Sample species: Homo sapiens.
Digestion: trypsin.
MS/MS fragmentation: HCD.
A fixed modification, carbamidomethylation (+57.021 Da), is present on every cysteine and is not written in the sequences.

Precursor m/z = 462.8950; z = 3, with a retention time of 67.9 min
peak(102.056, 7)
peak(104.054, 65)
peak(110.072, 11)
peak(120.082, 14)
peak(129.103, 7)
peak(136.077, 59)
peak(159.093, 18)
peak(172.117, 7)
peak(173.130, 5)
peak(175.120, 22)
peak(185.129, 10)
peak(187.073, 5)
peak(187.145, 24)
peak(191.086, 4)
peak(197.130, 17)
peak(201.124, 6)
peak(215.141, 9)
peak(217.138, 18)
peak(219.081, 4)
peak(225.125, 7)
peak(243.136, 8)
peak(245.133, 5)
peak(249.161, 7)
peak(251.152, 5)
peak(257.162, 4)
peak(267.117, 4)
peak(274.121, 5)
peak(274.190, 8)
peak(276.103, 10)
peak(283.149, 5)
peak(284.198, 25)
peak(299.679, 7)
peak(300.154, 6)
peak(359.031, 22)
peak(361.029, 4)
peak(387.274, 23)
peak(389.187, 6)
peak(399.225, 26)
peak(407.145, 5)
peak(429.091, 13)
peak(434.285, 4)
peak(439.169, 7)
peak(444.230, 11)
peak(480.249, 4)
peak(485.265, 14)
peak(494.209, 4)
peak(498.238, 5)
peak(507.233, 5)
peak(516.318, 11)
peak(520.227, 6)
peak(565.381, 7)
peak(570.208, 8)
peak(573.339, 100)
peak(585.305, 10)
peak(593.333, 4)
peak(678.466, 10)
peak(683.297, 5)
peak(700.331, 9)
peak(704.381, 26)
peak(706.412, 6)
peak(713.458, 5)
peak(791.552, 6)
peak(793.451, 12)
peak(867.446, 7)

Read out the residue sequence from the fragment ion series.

Given a precursor m/z of 462.8950 and a charge of 3+, the neutral mass equals 1385.663 Da.

In the y series, reading runs from the C-terminus and begins at water plus a proton (19.018):
y1 175.120: +156.102 = R
y2 274.190: +99.070 = V
y3 387.274: +113.084 = L/I
y4 516.318: +129.044 = E
y5 573.339: +57.021 = G
y6 704.381: +131.042 = M
y7 867.446: +163.065 = Y
Last y ion to MH+: 519.22 = a gap, left open

b series, N-terminal residue first, counted from a proton (1.007):
b2 245.133: +244.126 = a gap (could be F + P, or L/I + M, in either order)
b4 389.187: +144.054 = a gap (could be G + S, in either order)
b5 520.227: +131.040 = M
b6 683.297: +163.070 = Y

Putting the steps together: <gap 244.126><gap 144.054>MYMGELVR. This is not a full sequence. Each L may be isoleucine.

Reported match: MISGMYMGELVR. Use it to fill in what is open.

MI accounts for the 244.126 gap (calc. 244.125).
SG accounts for the 144.054 gap (calc. 144.053).
Peptide mass: 1385.651 Da (calculated).

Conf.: 99%
Interpreted peaks: 102.06 (imm. E) | 104.05 (imm. M) | 136.08 (imm. Y) | 173.13 (int. IS-CO) | 175.12 (y1) | 187.07 (int. GE) | 201.12 (int. IS) | 215.14 (int. EL-CO) | 217.14 (a2) | 225.13 (int. EL-H2O) | 243.14 (int. EL) | 245.13 (b2) | 257.16 (y2-NH3) | 274.19 (y2) | 276.10 (int. SGM) | 387.27 (y3) | 389.19 (b4) | 399.23 (int. GELV) | 439.17 (int. SGMY) | 516.32 (y4) | 520.23 (b5) | 573.34 (y5) | 683.30 (b6) | 704.38 (y6) | 867.45 (y7)